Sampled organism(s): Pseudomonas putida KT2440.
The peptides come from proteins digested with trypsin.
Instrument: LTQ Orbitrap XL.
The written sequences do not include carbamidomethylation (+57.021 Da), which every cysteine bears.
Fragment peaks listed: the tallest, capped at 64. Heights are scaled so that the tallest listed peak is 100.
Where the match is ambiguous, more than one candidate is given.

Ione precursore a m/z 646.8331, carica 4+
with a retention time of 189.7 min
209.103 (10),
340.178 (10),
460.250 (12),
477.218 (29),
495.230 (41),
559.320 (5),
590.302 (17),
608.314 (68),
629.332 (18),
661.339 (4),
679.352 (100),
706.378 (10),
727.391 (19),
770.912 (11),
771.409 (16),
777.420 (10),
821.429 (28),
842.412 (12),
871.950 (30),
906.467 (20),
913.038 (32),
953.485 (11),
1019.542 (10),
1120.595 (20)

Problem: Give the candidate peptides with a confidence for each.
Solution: HAQGTIAYTTSPVHTIEAFVNQAK 99%

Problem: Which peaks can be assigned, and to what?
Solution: 209.103 (b2) | 340.178 (b7++) | 460.250 (y4) | 477.218 (b5-H2O) | 495.230 (b5) | 559.320 (y5) | 590.302 (b6-H2O) | 608.314 (b6) | 629.332 (y11++) | 661.339 (b7-H2O) | 679.352 (b7) | 706.378 (y6) | 727.391 (y13++) | 770.912 (y14++) | 771.409 (y14++ M+1) | 777.420 (y7) | 821.429 (y15++) | 842.412 (b8) | 871.950 (y16++) | 906.467 (y8) | 953.485 (y17++) | 1019.542 (y9) | 1120.595 (y10)

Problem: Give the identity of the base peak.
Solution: The peak at m/z 679.352 comes from b7, that is, the first 7 residues (HAQGTIA), charge 1+.